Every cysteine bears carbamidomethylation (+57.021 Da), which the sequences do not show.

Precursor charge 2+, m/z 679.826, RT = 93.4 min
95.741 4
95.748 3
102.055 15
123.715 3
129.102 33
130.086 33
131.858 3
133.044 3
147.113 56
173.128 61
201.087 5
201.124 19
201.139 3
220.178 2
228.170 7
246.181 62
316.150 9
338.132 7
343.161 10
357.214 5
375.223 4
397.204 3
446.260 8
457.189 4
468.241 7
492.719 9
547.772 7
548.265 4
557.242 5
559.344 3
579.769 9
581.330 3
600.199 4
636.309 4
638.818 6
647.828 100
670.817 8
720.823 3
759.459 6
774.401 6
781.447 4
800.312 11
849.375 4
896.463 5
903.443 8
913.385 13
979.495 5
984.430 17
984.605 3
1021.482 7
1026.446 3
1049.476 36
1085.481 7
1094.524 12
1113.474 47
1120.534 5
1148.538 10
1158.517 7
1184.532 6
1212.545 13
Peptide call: SLDM[Oxidation]DSIIAEVK plus a sodium ion in place of a proton (+21.982 Da), site not determined - 90%
From protein: Keratin, type II cytoskeletal 8 (KRT8, P05787); Protein positions: 253-264; Observed mass: 1357.637 Da
Identified fragments:
95.741 4 unknown
95.748 3 unknown
102.055 15 imm. E
123.715 3 unknown
129.102 33 y1-18
130.086 33 y1-17
131.858 3 unknown
133.044 3 unknown
147.113 56 y1
173.128 61 a2
201.087 5 int AE
201.124 19 b2
201.139 3 unknown
220.178 2 unknown
228.170 7 y2-18
246.181 62 y2
316.150 9 b3
338.132 7 int D[Cation:Na]SI
343.161 10 unknown
357.214 5 y3-18
375.223 4 y3
397.204 3 unknown
446.260 8 y4
457.189 4 unknown
468.241 7 unknown
492.719 9 unknown
547.772 7 y10-64^2+
548.265 4 unknown
557.242 5 unknown
559.344 3 y5
579.769 9 y10^2+
581.330 3 unknown
600.199 4 b5
636.309 4 y11^2+
638.818 6 unknown
647.828 100 precursor-64^2+
670.817 8 precursor-18^2+
720.823 3 unknown
759.459 6 y7
774.401 6 unknown
781.447 4 unknown
800.312 11 b7
849.375 4 unknown
896.463 5 y8
903.443 8 unknown
913.385 13 b8
979.495 5 unknown
984.430 17 b9
984.605 3 unknown
1021.482 7 unknown
1026.446 3 unknown
1049.476 36 b10-64
1085.481 7 a10
1094.524 12 unknown
1113.474 47 b10
1120.534 5 unknown
1148.538 10 b11-64
1158.517 7 unknown
1184.532 6 unknown
1212.545 13 b11

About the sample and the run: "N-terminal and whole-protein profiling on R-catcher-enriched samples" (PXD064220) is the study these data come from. The specimen is from Homo sapiens. R-catcher pull-down; lysis in guanidine with TCEP and chloroacetamide; tryptic digestion; high-pH RPLC fractionation concatenated to 12 fractions; nano-LC C18 50 cm, Q Exactive, data-dependent MS/MS. Enzymatic digestion was performed using trypsin. Run on Q Exactive, fragmented with HCD.